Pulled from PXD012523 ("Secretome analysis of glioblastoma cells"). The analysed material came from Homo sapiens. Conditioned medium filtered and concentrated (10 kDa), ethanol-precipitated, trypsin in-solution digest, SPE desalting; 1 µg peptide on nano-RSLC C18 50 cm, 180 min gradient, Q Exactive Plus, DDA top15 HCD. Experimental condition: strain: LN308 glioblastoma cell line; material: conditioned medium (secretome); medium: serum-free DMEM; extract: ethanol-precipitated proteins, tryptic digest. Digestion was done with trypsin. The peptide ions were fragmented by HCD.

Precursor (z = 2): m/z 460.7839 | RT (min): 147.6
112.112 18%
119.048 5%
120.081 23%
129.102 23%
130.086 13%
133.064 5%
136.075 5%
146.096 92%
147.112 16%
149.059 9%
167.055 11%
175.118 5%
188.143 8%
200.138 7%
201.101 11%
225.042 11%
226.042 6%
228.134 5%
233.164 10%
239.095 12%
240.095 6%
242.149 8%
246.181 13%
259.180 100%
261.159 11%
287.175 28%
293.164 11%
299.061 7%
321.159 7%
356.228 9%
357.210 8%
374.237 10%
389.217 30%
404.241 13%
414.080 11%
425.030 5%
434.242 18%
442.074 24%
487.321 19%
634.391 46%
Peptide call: (+26.02)-LFFLQVK
Match probability: 0.85
PTMs: an acetaldehyde adduct on the N-terminus | Monoisotopic mass: 919.5531 Da | Precursor mass error: +0.1 ppm | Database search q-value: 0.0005 | Order not fixed by the main ion series: L1-F2
Peak assignments: {"112.112": "a1", "120.081": "imm F", "129.102": "y1-H2O", "130.086": "y1-NH3", "147.112": "y1", "200.138": "int. QV-CO", "228.134": "int. QV", "233.164": "int. FL-CO", "242.149": "int. LQ", "246.181": "y2", "259.180": "a2", "261.159": "int. FL", "287.175": "b2", "356.228": "y3-H2O", "357.210": "y3-NH3", "374.237": "y3", "389.217": "int. FLQ", "434.242": "b3", "487.321": "y4", "634.391": "y5"}